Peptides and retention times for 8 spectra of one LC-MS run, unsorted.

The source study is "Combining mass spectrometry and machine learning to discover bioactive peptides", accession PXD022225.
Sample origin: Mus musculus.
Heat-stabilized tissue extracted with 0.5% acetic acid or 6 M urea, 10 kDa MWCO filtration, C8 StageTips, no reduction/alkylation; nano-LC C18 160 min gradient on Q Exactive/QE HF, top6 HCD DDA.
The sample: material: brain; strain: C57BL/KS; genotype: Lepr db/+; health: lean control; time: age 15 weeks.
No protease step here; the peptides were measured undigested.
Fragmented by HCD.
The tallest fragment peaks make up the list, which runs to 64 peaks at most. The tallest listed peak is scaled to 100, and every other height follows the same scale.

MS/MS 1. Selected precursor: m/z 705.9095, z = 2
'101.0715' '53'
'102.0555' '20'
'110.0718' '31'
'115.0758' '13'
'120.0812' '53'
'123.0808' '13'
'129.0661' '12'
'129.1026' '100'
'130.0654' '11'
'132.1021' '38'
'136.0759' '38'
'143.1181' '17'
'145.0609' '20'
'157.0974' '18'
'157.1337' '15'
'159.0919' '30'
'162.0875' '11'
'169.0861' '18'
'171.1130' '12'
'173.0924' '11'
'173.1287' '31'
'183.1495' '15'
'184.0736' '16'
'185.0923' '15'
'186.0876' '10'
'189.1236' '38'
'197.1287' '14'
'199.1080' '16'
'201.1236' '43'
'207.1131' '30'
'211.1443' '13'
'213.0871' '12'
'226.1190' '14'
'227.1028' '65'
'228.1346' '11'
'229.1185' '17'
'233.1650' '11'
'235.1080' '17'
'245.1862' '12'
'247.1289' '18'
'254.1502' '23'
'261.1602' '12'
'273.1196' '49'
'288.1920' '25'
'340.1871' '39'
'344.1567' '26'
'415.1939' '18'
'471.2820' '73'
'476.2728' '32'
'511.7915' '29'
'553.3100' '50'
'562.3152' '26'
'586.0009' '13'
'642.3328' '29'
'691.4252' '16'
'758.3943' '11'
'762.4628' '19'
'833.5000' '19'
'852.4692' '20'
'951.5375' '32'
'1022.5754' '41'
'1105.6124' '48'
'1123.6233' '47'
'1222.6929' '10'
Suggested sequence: SGQAAARPLVATVGL
Reliability: 99%
Fragment matches:
'101.0715' '53' <immonium Q>
'102.0555' '20' <n/a>
'110.0718' '31' <n/a>
'115.0758' '13' <n/a>
'120.0812' '53' <n/a>
'123.0808' '13' <n/a>
'129.0661' '12' <n/a>
'129.1026' '100' <n/a>
'130.0654' '11' <n/a>
'132.1021' '38' <y1+>
'136.0759' '38' <n/a>
'143.1181' '17' <n/a>
'145.0609' '20' <b2+>
'157.0974' '18' <n/a>
'157.1337' '15' <n/a>
'159.0919' '30' <n/a>
'162.0875' '11' <n/a>
'169.0861' '18' <n/a>
'171.1130' '12' <y2-H2O+>
'173.0924' '11' <n/a>
'173.1287' '31' <n/a>
'183.1495' '15' <n/a>
'184.0736' '16' <n/a>
'185.0923' '15' <n/a>
'186.0876' '10' <n/a>
'189.1236' '38' <y2+>
'197.1287' '14' <n/a>
'199.1080' '16' <n/a>
'201.1236' '43' <n/a>
'207.1131' '30' <n/a>
'211.1443' '13' <n/a>
'213.0871' '12' <n/a>
'226.1190' '14' <n/a>
'227.1028' '65' <n/a>
'228.1346' '11' <n/a>
'229.1185' '17' <n/a>
'233.1650' '11' <n/a>
'235.1080' '17' <n/a>
'245.1862' '12' <n/a>
'247.1289' '18' <n/a>
'254.1502' '23' <n/a>
'261.1602' '12' <n/a>
'273.1196' '49' <b3+>
'288.1920' '25' <y3+>
'340.1871' '39' <n/a>
'344.1567' '26' <b4+>
'415.1939' '18' <b5+>
'471.2820' '73' <n/a>
'476.2728' '32' <b10++>
'511.7915' '29' <b11++>
'553.3100' '50' <b12-H2O++>
'562.3152' '26' <b12++>
'586.0009' '13' <n/a>
'642.3328' '29' <b7+>
'691.4252' '16' <n/a>
'758.3943' '11' <n/a>
'762.4628' '19' <n/a>
'833.5000' '19' <n/a>
'852.4692' '20' <b9+>
'951.5375' '32' <b10+>
'1022.5754' '41' <b11+>
'1105.6124' '48' <b12-H2O+>
'1123.6233' '47' <b12+>
'1222.6929' '10' <b13+>
Recorded at 59.1 min

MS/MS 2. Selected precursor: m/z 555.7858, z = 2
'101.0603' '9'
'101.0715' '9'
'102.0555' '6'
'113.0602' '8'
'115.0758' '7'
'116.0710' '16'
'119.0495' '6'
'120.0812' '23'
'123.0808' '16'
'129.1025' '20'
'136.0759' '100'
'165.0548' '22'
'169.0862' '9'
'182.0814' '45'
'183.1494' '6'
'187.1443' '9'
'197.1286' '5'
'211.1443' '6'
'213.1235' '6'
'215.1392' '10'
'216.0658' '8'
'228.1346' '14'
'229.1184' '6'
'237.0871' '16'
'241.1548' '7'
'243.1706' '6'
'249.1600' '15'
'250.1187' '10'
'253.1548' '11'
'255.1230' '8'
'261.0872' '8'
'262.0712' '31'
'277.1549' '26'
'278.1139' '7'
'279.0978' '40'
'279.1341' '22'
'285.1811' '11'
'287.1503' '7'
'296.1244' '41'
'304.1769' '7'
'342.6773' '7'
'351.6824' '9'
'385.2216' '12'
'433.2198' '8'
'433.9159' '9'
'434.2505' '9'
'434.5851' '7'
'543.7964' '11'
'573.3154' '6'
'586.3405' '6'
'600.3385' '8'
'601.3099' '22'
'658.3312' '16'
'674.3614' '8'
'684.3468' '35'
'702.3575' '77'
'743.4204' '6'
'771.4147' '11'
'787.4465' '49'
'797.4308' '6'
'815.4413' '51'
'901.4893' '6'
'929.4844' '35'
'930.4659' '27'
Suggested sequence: FREPATINY
Reliability: 99%
Fragment matches:
'101.0603' '9' <n/a>
'101.0715' '9' <n/a>
'102.0555' '6' <immonium E>
'113.0602' '8' <n/a>
'115.0758' '7' <n/a>
'116.0710' '16' <n/a>
'119.0495' '6' <n/a>
'120.0812' '23' <immonium F>
'123.0808' '16' <n/a>
'129.1025' '20' <n/a>
'136.0759' '100' <immonium Y>
'165.0548' '22' <n/a>
'169.0862' '9' <n/a>
'182.0814' '45' <y1+>
'183.1494' '6' <n/a>
'187.1443' '9' <internal TI-CO>
'197.1286' '5' <internal TI-H2O>
'211.1443' '6' <n/a>
'213.1235' '6' <n/a>
'215.1392' '10' <internal TI>
'216.0658' '8' <n/a>
'228.1346' '14' <internal IN>
'229.1184' '6' <n/a>
'237.0871' '16' <n/a>
'241.1548' '7' <n/a>
'243.1706' '6' <n/a>
'249.1600' '15' <n/a>
'250.1187' '10' <n/a>
'253.1548' '11' <n/a>
'255.1230' '8' <n/a>
'261.0872' '8' <n/a>
'262.0712' '31' <n/a>
'277.1549' '26' <n/a>
'278.1139' '7' <y2-H2O+>
'279.0978' '40' <y2-NH3+>
'279.1341' '22' <n/a>
'285.1811' '11' <n/a>
'287.1503' '7' <b2-NH3+>
'296.1244' '41' <y2+>
'304.1769' '7' <b2+>
'342.6773' '7' <b6-H2O++>
'351.6824' '9' <b6++>
'385.2216' '12' <n/a>
'433.2198' '8' <b3+>
'433.9159' '9' <n/a>
'434.2505' '9' <n/a>
'434.5851' '7' <n/a>
'543.7964' '11' <n/a>
'573.3154' '6' <a5+>
'586.3405' '6' <n/a>
'600.3385' '8' <n/a>
'601.3099' '22' <b5+>
'658.3312' '16' <n/a>
'674.3614' '8' <a6+>
'684.3468' '35' <b6-H2O+>
'702.3575' '77' <b6+>
'743.4204' '6' <n/a>
'771.4147' '11' <n/a>
'787.4465' '49' <a7+>
'797.4308' '6' <b7-H2O+>
'815.4413' '51' <b7+>
'901.4893' '6' <a8+>
'929.4844' '35' <b8+>
'930.4659' '27' <n/a>
Recorded at 43.1 min

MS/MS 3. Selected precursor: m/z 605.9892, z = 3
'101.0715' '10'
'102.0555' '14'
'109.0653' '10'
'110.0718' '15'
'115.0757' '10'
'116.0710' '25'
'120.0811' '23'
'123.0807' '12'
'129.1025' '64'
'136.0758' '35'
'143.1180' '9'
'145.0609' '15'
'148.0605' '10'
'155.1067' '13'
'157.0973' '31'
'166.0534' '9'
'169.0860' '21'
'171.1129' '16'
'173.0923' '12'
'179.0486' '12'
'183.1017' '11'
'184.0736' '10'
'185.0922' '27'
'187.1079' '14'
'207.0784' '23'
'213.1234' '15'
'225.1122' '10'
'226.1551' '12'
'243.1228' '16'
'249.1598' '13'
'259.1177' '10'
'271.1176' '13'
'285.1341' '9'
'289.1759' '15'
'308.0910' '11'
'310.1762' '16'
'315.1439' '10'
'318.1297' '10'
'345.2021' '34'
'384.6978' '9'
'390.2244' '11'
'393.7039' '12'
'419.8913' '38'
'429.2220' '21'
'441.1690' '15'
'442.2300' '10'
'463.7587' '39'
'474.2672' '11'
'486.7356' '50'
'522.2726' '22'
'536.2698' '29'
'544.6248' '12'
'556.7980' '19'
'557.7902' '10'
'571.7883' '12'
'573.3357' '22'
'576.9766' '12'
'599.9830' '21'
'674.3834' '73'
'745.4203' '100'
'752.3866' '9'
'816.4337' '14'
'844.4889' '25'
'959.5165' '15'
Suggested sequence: SPKESKEADVATVRLGE
Reliability: 99%
Fragment matches:
'101.0715' '10' <n/a>
'102.0555' '14' <immonium E>
'109.0653' '10' <n/a>
'110.0718' '15' <n/a>
'115.0757' '10' <n/a>
'116.0710' '25' <n/a>
'120.0811' '23' <n/a>
'123.0807' '12' <n/a>
'129.1025' '64' <n/a>
'136.0758' '35' <n/a>
'143.1180' '9' <n/a>
'145.0609' '15' <n/a>
'148.0605' '10' <y1+>
'155.1067' '13' <n/a>
'157.0973' '31' <b3++>
'166.0534' '9' <n/a>
'169.0860' '21' <n/a>
'171.1129' '16' <n/a>
'173.0923' '12' <n/a>
'179.0486' '12' <n/a>
'183.1017' '11' <n/a>
'184.0736' '10' <n/a>
'185.0922' '27' <b2+>
'187.1079' '14' <n/a>
'207.0784' '23' <n/a>
'213.1234' '15' <n/a>
'225.1122' '10' <n/a>
'226.1551' '12' <n/a>
'243.1228' '16' <n/a>
'249.1598' '13' <n/a>
'259.1177' '10' <n/a>
'271.1176' '13' <n/a>
'285.1341' '9' <n/a>
'289.1759' '15' <n/a>
'308.0910' '11' <n/a>
'310.1762' '16' <n/a>
'315.1439' '10' <n/a>
'318.1297' '10' <n/a>
'345.2021' '34' <n/a>
'384.6978' '9' <b7-H2O++>
'390.2244' '11' <n/a>
'393.7039' '12' <b7++>
'419.8913' '38' <n/a>
'429.2220' '21' <b8++>
'441.1690' '15' <n/a>
'442.2300' '10' <b4+>
'463.7587' '39' <n/a>
'474.2672' '11' <y4+>
'486.7356' '50' <b9++>
'522.2726' '22' <n/a>
'536.2698' '29' <b10++>
'544.6248' '12' <y15+++>
'556.7980' '19' <n/a>
'557.7902' '10' <n/a>
'571.7883' '12' <b11++>
'573.3357' '22' <y5+>
'576.9766' '12' <y16+++>
'599.9830' '21' <precursor-H2O+++>
'674.3834' '73' <y6+>
'745.4203' '100' <y7+>
'752.3866' '9' <y14++>
'816.4337' '14' <y15++>
'844.4889' '25' <y8+>
'959.5165' '15' <y9+>
Recorded at 28.1 min

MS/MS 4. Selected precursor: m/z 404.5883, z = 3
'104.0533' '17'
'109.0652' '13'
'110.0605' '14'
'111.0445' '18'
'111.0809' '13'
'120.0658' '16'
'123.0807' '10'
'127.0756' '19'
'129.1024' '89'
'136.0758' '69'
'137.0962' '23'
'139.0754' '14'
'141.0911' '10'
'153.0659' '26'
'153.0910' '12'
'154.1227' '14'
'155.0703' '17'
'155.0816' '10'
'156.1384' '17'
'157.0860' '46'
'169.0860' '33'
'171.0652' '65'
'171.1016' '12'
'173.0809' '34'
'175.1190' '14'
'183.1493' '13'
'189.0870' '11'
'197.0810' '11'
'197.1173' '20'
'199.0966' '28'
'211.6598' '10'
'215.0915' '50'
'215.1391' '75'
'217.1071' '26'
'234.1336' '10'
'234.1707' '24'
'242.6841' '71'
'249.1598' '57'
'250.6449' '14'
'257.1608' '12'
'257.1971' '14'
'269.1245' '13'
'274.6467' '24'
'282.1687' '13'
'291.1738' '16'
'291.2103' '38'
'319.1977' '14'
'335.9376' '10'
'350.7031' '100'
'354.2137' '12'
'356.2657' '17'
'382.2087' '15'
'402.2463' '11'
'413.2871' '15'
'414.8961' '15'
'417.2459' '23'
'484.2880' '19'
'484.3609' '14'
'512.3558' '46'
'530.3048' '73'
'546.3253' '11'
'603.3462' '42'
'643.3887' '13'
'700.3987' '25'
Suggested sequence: KKGVVPGGGLKAT
Reliability: 99%
Fragment matches:
'104.0533' '17' <n/a>
'109.0652' '13' <n/a>
'110.0605' '14' <n/a>
'111.0445' '18' <n/a>
'111.0809' '13' <n/a>
'120.0658' '16' <y1+>
'123.0807' '10' <n/a>
'127.0756' '19' <n/a>
'129.1024' '89' <b2++>
'136.0758' '69' <n/a>
'137.0962' '23' <n/a>
'139.0754' '14' <n/a>
'141.0911' '10' <n/a>
'153.0659' '26' <n/a>
'153.0910' '12' <n/a>
'154.1227' '14' <n/a>
'155.0703' '17' <n/a>
'155.0816' '10' <n/a>
'156.1384' '17' <n/a>
'157.0860' '46' <n/a>
'169.0860' '33' <n/a>
'171.0652' '65' <n/a>
'171.1016' '12' <n/a>
'173.0809' '34' <n/a>
'175.1190' '14' <n/a>
'183.1493' '13' <n/a>
'189.0870' '11' <n/a>
'197.0810' '11' <n/a>
'197.1173' '20' <n/a>
'199.0966' '28' <n/a>
'211.6598' '10' <n/a>
'215.0915' '50' <n/a>
'215.1391' '75' <n/a>
'217.1071' '26' <n/a>
'234.1336' '10' <n/a>
'234.1707' '24' <n/a>
'242.6841' '71' <n/a>
'249.1598' '57' <n/a>
'250.6449' '14' <n/a>
'257.1608' '12' <n/a>
'257.1971' '14' <b2+>
'269.1245' '13' <internal PGGG>
'274.6467' '24' <n/a>
'282.1687' '13' <n/a>
'291.1738' '16' <n/a>
'291.2103' '38' <n/a>
'319.1977' '14' <y3+>
'335.9376' '10' <n/a>
'350.7031' '100' <y8++>
'354.2137' '12' <n/a>
'356.2657' '17' <n/a>
'382.2087' '15' <internal PGGGL>
'402.2463' '11' <n/a>
'413.2871' '15' <b4+>
'414.8961' '15' <n/a>
'417.2459' '23' <n/a>
'484.2880' '19' <n/a>
'484.3609' '14' <a5+>
'512.3558' '46' <b5+>
'530.3048' '73' <n/a>
'546.3253' '11' <y6+>
'603.3462' '42' <y7+>
'643.3887' '13' <n/a>
'700.3987' '25' <y8+>
Recorded at 13.2 min

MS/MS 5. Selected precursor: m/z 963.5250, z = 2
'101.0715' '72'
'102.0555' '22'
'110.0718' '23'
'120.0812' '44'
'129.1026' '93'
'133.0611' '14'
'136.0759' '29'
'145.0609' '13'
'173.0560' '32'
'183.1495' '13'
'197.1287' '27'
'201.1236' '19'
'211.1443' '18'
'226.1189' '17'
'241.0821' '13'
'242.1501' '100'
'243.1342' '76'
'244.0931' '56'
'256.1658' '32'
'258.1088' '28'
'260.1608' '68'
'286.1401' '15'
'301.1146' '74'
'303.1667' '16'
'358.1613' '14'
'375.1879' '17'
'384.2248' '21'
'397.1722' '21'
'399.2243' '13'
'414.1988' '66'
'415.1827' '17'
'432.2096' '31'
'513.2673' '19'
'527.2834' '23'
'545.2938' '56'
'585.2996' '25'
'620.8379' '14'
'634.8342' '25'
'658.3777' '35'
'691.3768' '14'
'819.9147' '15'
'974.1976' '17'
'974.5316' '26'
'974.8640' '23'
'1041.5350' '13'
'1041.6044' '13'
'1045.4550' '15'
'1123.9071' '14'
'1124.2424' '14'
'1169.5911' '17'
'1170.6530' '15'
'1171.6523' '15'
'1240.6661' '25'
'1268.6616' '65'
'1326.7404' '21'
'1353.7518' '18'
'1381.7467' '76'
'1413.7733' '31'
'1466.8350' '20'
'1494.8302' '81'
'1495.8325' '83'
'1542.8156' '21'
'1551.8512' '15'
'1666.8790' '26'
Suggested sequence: AAIQESGVERQVLLGDQI
Reliability: 99%
Fragment matches:
'101.0715' '72' <immonium Q>
'102.0555' '22' <immonium E>
'110.0718' '23' <n/a>
'120.0812' '44' <n/a>
'129.1026' '93' <n/a>
'133.0611' '14' <n/a>
'136.0759' '29' <n/a>
'145.0609' '13' <internal SG>
'173.0560' '32' <internal GD>
'183.1495' '13' <n/a>
'197.1287' '27' <n/a>
'201.1236' '19' <n/a>
'211.1443' '18' <n/a>
'226.1189' '17' <n/a>
'241.0821' '13' <n/a>
'242.1501' '100' <y2-H2O+>
'243.1342' '76' <y2-NH3+>
'244.0931' '56' <internal DQ>
'256.1658' '32' <b3+>
'258.1088' '28' <internal QE>
'260.1608' '68' <y2+>
'286.1401' '15' <internal GVE>
'301.1146' '74' <internal GDQ>
'303.1667' '16' <n/a>
'358.1613' '14' <y3-NH3+>
'375.1879' '17' <y3+>
'384.2248' '21' <b4+>
'397.1722' '21' <n/a>
'399.2243' '13' <internal LLGD>
'414.1988' '66' <y4-H2O+>
'415.1827' '17' <y4-NH3+>
'432.2096' '31' <y4+>
'513.2673' '19' <b5+>
'527.2834' '23' <y5-H2O+>
'545.2938' '56' <y5+>
'585.2996' '25' <b11++>
'620.8379' '14' <n/a>
'634.8342' '25' <b12++>
'658.3777' '35' <y6+>
'691.3768' '14' <b13++>
'819.9147' '15' <n/a>
'974.1976' '17' <n/a>
'974.5316' '26' <n/a>
'974.8640' '23' <n/a>
'1041.5350' '13' <b10+>
'1041.6044' '13' <y9+>
'1045.4550' '15' <n/a>
'1123.9071' '14' <n/a>
'1124.2424' '14' <n/a>
'1169.5911' '17' <b11+>
'1170.6530' '15' <y10+>
'1171.6523' '15' <y10+ iso1>
'1240.6661' '25' <a12+>
'1268.6616' '65' <b12+>
'1326.7404' '21' <y12+>
'1353.7518' '18' <a13+>
'1381.7467' '76' <b13+>
'1413.7733' '31' <y13+>
'1466.8350' '20' <a14+>
'1494.8302' '81' <b14+>
'1495.8325' '83' <b14+ iso1>
'1542.8156' '21' <y14+>
'1551.8512' '15' <b15+>
'1666.8790' '26' <b16+>
Recorded at 69.3 min

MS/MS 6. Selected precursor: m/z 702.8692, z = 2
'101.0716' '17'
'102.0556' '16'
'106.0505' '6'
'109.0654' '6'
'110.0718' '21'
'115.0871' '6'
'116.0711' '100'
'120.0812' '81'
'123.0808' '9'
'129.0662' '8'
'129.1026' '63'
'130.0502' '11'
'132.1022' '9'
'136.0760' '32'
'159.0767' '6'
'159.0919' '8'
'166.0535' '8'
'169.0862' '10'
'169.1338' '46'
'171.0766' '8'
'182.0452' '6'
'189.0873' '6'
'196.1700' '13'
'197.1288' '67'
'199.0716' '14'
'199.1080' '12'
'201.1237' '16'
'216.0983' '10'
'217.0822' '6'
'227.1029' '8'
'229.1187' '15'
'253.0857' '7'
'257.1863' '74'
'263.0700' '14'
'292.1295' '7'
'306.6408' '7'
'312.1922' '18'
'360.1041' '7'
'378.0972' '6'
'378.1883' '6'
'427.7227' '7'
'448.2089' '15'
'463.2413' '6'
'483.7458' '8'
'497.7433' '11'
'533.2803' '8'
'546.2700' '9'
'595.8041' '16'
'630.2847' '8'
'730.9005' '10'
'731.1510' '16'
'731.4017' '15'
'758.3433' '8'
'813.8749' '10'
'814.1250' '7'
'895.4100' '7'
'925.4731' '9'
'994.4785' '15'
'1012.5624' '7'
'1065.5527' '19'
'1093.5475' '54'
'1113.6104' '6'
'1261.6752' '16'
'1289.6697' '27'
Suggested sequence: SGFTNTMRVVPVP
Reliability: 99%
Fragment matches:
'101.0716' '17' <n/a>
'102.0556' '16' <n/a>
'106.0505' '6' <n/a>
'109.0654' '6' <n/a>
'110.0718' '21' <n/a>
'115.0871' '6' <n/a>
'116.0711' '100' <y1+>
'120.0812' '81' <immonium F>
'123.0808' '9' <n/a>
'129.0662' '8' <n/a>
'129.1026' '63' <n/a>
'130.0502' '11' <n/a>
'132.1022' '9' <n/a>
'136.0760' '32' <n/a>
'159.0767' '6' <n/a>
'159.0919' '8' <n/a>
'166.0535' '8' <n/a>
'169.0862' '10' <n/a>
'169.1338' '46' <n/a>
'171.0766' '8' <n/a>
'182.0452' '6' <n/a>
'189.0873' '6' <n/a>
'196.1700' '13' <n/a>
'197.1288' '67' <y2-H2O+>
'199.0716' '14' <n/a>
'199.1080' '12' <n/a>
'201.1237' '16' <n/a>
'216.0983' '10' <n/a>
'217.0822' '6' <n/a>
'227.1029' '8' <n/a>
'229.1187' '15' <n/a>
'253.0857' '7' <n/a>
'257.1863' '74' <n/a>
'263.0700' '14' <n/a>
'292.1295' '7' <b3+>
'306.6408' '7' <n/a>
'312.1922' '18' <y3+>
'360.1041' '7' <n/a>
'378.0972' '6' <n/a>
'378.1883' '6' <n/a>
'427.7227' '7' <n/a>
'448.2089' '15' <b8++>
'463.2413' '6' <n/a>
'483.7458' '8' <n/a>
'497.7433' '11' <b9++>
'533.2803' '8' <n/a>
'546.2700' '9' <n/a>
'595.8041' '16' <b11++>
'630.2847' '8' <n/a>
'730.9005' '10' <n/a>
'731.1510' '16' <n/a>
'731.4017' '15' <n/a>
'758.3433' '8' <n/a>
'813.8749' '10' <n/a>
'814.1250' '7' <n/a>
'895.4100' '7' <b8+>
'925.4731' '9' <n/a>
'994.4785' '15' <b9+>
'1012.5624' '7' <y9+>
'1065.5527' '19' <a10+>
'1093.5475' '54' <b10+>
'1113.6104' '6' <y10+>
'1261.6752' '16' <a12+>
'1289.6697' '27' <b12+>
Recorded at 65.9 min

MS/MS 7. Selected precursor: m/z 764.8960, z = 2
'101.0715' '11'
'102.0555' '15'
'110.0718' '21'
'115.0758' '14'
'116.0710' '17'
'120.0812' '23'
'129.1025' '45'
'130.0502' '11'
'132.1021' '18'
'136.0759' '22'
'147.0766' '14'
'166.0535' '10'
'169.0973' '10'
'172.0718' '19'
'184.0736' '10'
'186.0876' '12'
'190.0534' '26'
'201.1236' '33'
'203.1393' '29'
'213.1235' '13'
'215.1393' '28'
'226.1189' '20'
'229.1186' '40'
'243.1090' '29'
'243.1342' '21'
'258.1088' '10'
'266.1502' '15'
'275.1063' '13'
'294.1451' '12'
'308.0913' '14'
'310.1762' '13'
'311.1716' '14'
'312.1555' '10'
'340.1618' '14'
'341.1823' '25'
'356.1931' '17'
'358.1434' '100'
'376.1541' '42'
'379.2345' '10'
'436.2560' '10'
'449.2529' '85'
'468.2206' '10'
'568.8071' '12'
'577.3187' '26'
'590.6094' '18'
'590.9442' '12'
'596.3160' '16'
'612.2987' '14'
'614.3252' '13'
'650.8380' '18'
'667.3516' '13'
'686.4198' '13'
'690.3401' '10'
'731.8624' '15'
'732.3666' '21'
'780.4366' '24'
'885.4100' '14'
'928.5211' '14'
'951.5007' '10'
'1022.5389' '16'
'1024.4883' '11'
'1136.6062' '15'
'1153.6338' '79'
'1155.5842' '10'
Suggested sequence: EVM[+15.9949]PQNQKAIGNAL
Reliability: 99%
Fragment matches:
'101.0715' '11' <immonium Q>
'102.0555' '15' <a1+>
'110.0718' '21' <n/a>
'115.0758' '14' <n/a>
'116.0710' '17' <n/a>
'120.0812' '23' <n/a>
'129.1025' '45' <n/a>
'130.0502' '11' <n/a>
'132.1021' '18' <y1+>
'136.0759' '22' <n/a>
'147.0766' '14' <n/a>
'166.0535' '10' <n/a>
'169.0973' '10' <n/a>
'172.0718' '19' <n/a>
'184.0736' '10' <n/a>
'186.0876' '12' <n/a>
'190.0534' '26' <n/a>
'201.1236' '33' <a2+>
'203.1393' '29' <y2+>
'213.1235' '13' <n/a>
'215.1393' '28' <n/a>
'226.1189' '20' <n/a>
'229.1186' '40' <b2+>
'243.1090' '29' <internal GNA>
'243.1342' '21' <n/a>
'258.1088' '10' <n/a>
'266.1502' '15' <n/a>
'275.1063' '13' <n/a>
'294.1451' '12' <n/a>
'308.0913' '14' <n/a>
'310.1762' '13' <n/a>
'311.1716' '14' <n/a>
'312.1555' '10' <b3-CH4SO+>
'340.1618' '14' <internal PQN>
'341.1823' '25' <n/a>
'356.1931' '17' <y4-H2O+>
'358.1434' '100' <b3-H2O+>
'376.1541' '42' <b3+>
'379.2345' '10' <n/a>
'436.2560' '10' <n/a>
'449.2529' '85' <n/a>
'468.2206' '10' <internal PQNQ>
'568.8071' '12' <y11-NH3++>
'577.3187' '26' <y11++>
'590.6094' '18' <n/a>
'590.9442' '12' <n/a>
'596.3160' '16' <internal PQNQK>
'612.2987' '14' <n/a>
'614.3252' '13' <n/a>
'650.8380' '18' <y12++>
'667.3516' '13' <internal PQNQKA>
'686.4198' '13' <y7+>
'690.3401' '10' <b13-H2O++>
'731.8624' '15' <n/a>
'732.3666' '21' <n/a>
'780.4366' '24' <n/a>
'885.4100' '14' <n/a>
'928.5211' '14' <y9+>
'951.5007' '10' <n/a>
'1022.5389' '16' <n/a>
'1024.4883' '11' <b9-H2O+>
'1136.6062' '15' <y11-NH3+>
'1153.6338' '79' <y11+>
'1155.5842' '10' <b10+>
Recorded at 35.2 min

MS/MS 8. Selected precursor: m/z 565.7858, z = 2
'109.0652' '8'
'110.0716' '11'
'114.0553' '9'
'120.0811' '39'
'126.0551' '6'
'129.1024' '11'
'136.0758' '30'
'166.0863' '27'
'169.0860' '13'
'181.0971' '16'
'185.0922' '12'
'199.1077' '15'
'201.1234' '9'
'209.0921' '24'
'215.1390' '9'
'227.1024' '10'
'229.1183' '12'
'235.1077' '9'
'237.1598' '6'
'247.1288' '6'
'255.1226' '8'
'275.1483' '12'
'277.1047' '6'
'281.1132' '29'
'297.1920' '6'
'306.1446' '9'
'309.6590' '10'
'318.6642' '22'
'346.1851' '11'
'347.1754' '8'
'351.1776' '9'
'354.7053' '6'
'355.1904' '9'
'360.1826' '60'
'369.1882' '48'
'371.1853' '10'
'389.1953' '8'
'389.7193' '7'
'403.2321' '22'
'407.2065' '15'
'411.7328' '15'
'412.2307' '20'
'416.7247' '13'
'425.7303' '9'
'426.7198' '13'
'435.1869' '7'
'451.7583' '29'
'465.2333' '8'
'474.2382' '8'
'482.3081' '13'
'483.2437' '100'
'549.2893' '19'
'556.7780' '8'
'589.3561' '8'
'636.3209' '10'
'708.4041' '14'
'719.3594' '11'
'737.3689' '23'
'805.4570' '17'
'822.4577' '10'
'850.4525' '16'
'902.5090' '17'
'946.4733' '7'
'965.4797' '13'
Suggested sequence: [+42.0106]-AAARHSTLDF
Reliability: 99%
Fragment matches:
'109.0652' '8' <n/a>
'110.0716' '11' <immonium H>
'114.0553' '9' <b1+>
'120.0811' '39' <immonium F>
'126.0551' '6' <n/a>
'129.1024' '11' <n/a>
'136.0758' '30' <n/a>
'166.0863' '27' <y1+>
'169.0860' '13' <n/a>
'181.0971' '16' <n/a>
'185.0922' '12' <b2+>
'199.1077' '15' <n/a>
'201.1234' '9' <internal LD-CO>
'209.0921' '24' <n/a>
'215.1390' '9' <internal TL>
'227.1024' '10' <n/a>
'229.1183' '12' <internal LD>
'235.1077' '9' <n/a>
'237.1598' '6' <n/a>
'247.1288' '6' <n/a>
'255.1226' '8' <n/a>
'275.1483' '12' <b5++>
'277.1047' '6' <n/a>
'281.1132' '29' <y2+>
'297.1920' '6' <n/a>
'306.1446' '9' <n/a>
'309.6590' '10' <b6-H2O++>
'318.6642' '22' <b6++>
'346.1851' '11' <n/a>
'347.1754' '8' <n/a>
'351.1776' '9' <n/a>
'354.7053' '6' <n/a>
'355.1904' '9' <n/a>
'360.1826' '60' <b7-H2O++>
'369.1882' '48' <b7++>
'371.1853' '10' <n/a>
'389.1953' '8' <n/a>
'389.7193' '7' <n/a>
'403.2321' '22' <n/a>
'407.2065' '15' <n/a>
'411.7328' '15' <n/a>
'412.2307' '20' <b4+>
'416.7247' '13' <b8-H2O++>
'425.7303' '9' <b8++>
'426.7198' '13' <n/a>
'435.1869' '7' <n/a>
'451.7583' '29' <n/a>
'465.2333' '8' <n/a>
'474.2382' '8' <b9-H2O++>
'482.3081' '13' <n/a>
'483.2437' '100' <b9++>
'549.2893' '19' <b5+>
'556.7780' '8' <precursor-H2O++>
'589.3561' '8' <n/a>
'636.3209' '10' <b6+>
'708.4041' '14' <n/a>
'719.3594' '11' <b7-H2O+>
'737.3689' '23' <b7+>
'805.4570' '17' <n/a>
'822.4577' '10' <a8+>
'850.4525' '16' <b8+>
'902.5090' '17' <n/a>
'946.4733' '7' <y8+>
'965.4797' '13' <b9+>
Recorded at 41.8 min